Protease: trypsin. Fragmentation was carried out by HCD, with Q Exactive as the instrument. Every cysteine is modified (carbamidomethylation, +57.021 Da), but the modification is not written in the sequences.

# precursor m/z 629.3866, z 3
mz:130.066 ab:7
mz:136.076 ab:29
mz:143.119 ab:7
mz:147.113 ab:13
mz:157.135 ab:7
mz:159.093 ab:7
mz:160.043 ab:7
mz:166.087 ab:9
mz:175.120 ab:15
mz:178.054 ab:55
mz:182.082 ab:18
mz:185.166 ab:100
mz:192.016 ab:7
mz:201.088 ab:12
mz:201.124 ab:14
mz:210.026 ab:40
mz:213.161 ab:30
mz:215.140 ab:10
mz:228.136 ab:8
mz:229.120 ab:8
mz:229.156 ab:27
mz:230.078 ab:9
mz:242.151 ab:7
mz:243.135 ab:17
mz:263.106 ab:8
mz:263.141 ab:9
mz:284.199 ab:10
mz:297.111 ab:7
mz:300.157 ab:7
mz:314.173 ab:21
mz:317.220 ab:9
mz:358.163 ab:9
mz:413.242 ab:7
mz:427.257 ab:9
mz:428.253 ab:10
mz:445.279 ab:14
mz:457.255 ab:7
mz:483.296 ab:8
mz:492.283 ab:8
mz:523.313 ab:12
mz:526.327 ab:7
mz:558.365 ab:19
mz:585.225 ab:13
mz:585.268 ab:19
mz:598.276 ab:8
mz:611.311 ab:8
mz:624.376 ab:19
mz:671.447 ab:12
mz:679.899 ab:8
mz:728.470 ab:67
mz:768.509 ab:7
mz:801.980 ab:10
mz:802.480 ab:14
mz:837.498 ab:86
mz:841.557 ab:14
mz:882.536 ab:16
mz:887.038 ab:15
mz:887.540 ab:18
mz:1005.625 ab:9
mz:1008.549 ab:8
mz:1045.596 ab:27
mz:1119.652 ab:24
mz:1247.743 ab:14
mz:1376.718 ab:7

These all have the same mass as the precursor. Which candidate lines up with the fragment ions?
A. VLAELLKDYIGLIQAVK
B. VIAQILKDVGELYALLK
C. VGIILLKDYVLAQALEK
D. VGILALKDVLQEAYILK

VLAELLKDYIGLIQAVK, candidate A.

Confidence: 99%
Identified fragments: y1 at 147.113; y3 at 317.220; y4 at 445.279; y5 at 558.365; y6 at 671.447; y7 at 728.470; y8 at 841.557; y10 at 1119.652; y11 at 1247.743; y11(2+) at 624.376; y14(2+) at 801.980; y15(2+) at 837.498; b2 at 213.161; b3 at 284.199; b4 at 413.242; b5 at 526.327; b8 at 882.536; b9 at 1045.596; y2-17 at 229.156; y4-17 at 428.253; a2 at 185.166; AE internal at 201.088; EL-28 internal at 215.140; IQ internal at 242.151; EL internal at 243.135; LAE internal at 314.173; LAEL internal at 427.257; imm Y at 136.076; y14(2+) iso1 at 802.480